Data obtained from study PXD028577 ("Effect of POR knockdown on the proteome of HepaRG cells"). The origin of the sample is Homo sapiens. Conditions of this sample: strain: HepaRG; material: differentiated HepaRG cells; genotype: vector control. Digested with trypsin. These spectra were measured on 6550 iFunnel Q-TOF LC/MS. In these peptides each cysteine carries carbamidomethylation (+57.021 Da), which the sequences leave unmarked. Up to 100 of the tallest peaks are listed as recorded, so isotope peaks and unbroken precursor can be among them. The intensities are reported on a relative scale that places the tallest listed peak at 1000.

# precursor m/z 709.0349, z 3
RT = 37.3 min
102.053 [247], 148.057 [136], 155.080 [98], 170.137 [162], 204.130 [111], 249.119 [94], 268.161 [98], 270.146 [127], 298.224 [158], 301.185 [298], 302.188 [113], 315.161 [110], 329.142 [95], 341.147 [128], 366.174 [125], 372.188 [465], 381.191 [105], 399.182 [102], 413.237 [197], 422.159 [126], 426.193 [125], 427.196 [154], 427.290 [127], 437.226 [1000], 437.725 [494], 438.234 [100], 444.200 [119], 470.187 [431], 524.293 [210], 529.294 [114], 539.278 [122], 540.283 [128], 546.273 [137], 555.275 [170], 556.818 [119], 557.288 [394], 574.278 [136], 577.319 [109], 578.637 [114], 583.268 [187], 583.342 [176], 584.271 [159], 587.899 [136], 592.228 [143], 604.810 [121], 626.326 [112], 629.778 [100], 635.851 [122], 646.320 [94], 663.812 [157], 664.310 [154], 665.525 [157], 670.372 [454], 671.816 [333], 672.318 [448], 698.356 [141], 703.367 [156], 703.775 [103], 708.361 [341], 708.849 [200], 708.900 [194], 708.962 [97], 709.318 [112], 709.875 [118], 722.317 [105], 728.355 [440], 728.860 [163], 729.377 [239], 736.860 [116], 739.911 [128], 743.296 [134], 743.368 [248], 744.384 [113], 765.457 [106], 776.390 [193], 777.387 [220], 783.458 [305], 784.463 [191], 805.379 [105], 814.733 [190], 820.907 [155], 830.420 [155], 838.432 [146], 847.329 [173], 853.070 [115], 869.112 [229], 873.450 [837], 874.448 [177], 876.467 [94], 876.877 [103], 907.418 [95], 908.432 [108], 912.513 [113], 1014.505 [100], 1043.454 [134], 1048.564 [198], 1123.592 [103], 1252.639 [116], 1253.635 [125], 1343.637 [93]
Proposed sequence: SGLGELILPENEPGSSIMPGK
Confidence: high, 90%
Error: +2.6 ppm; Intensity explained: 43%; Cleavages seen: 10 of 20; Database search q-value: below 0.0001; Taxon: Homo sapiens; Order not shown by the fragments: S1-G4, P9-N11, G14-M18, G20-K21
Peak identities: 102.053 = E immonium | 204.130 = y2 | 301.185 = y3 | 302.188 = y3 M+1 | 315.161 = b4 | 329.142 = internal PGSS | 413.237 = internal LGEL | 426.193 = b5-H2O | 437.226 = y9++ | 437.725 = y9++ M+1 | 444.200 = b5 | 470.187 = internal PENE | 529.294 = a6 | 539.278 = b6-H2O | 557.288 = b6 | 670.372 = b7 | 671.816 = y13++ | 672.318 = y13++ M+1 | 728.355 = y14++ | 728.860 = y14++ M+1 | 776.390 = y8 | 783.458 = b8 | 784.463 = b8 M+1 | 873.450 = y9 | 874.448 = y9 M+1 | 1123.592 = b11 | 1252.639 = b12 | 1253.635 = b12 M+1